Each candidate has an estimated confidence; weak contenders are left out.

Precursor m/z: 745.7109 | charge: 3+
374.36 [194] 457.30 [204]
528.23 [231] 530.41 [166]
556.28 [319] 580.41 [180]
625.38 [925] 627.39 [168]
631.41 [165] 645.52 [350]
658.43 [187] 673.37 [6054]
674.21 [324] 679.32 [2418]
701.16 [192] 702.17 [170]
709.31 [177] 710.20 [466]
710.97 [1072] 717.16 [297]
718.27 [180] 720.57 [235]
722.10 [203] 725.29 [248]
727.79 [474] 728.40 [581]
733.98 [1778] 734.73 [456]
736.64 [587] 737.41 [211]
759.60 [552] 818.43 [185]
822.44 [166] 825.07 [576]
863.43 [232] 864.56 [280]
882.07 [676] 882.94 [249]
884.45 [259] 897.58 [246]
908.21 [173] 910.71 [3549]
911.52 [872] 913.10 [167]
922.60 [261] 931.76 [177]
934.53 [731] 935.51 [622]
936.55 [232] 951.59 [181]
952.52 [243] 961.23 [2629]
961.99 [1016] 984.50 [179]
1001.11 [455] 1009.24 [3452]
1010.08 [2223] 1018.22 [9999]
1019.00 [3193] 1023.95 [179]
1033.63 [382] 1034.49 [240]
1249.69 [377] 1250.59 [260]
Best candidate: SLNTGNMVETELKDLTDNLK
Probability: 99%
Mods: none; Error: +0.4 ppm; Matched intensity: 46%; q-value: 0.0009
Fragment annotation: y18^2 = 1018.22 | y16^2 = 910.71 | y18-H2O^2 = 1009.24 | y17^2 = 961.23 | y18^3 = 679.32 | y19-H2O^3 = 710.97 | y15^2 = 882.07 | y14^2 = 825.07 | y13^2 = 759.60

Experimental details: Sample: Magallana gigas. Sample conditions: material: gill mitochondria; extract: phosphoprotein-enriched mitochondrial proteins. Proteins were cut into peptides with trypsin. MS2 resolution: low (0.5 m/z tolerance).